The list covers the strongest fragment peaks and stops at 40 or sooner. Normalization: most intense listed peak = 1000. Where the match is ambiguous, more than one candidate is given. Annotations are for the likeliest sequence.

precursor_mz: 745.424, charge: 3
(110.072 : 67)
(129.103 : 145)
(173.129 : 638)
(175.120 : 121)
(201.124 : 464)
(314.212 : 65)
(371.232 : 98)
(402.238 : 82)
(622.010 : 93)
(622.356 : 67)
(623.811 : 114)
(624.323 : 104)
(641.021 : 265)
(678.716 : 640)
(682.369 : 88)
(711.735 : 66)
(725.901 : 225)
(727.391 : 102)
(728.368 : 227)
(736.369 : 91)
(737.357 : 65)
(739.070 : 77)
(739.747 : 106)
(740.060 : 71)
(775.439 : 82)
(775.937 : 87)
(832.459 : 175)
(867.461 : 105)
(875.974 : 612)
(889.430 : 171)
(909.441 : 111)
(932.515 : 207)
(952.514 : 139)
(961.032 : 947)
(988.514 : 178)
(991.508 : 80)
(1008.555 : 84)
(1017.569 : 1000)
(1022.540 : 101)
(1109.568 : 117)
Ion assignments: 110.072 Imm-H, 173.129 a2, 175.120 y1, 201.124 b2, 314.212 b3, 371.232 b4, 641.021 y17 3+, 678.716 y18 3+, 711.735 y19 3+, 725.901 y12 2+, 739.747 precursor-NH3 3+, 775.439 y13 2+, 775.937 y13 2+ iso1, 832.459 y14 2+, 867.461 y15-NH3 2+, 875.974 y15 2+, 932.515 y16 2+, 952.514 y17-NH3 2+, 961.032 y17 2+, 1008.555 y18-H2O 2+, 1017.569 y18 2+
Candidate sequences:
- TVLGLSNVSQKSPDRHLINR: highly likely
PTMs: none
Matched intensity: 75%
Cleavages seen: 9 of 19
Source protein: Dihydropteroate synthase, DHPS (DEACI_1300, A0A8S0XC08)
Location: 195-214
Precursor neutral mass: 2233.250 Da

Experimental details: Organism of origin: Acididesulfobacillus acetoxydans. Sample details: strain: DSM 29876; material: cells; medium: anoxic basal medium with glycerol and yeast extract; time: mid-exponential phase; treatment: nitrate as electron acceptor (20 mM nitrate). Peptides were generated by digestion with trypsin. Mass spectrometer: Orbitrap Exploris 480. Fragmentation method: HCD.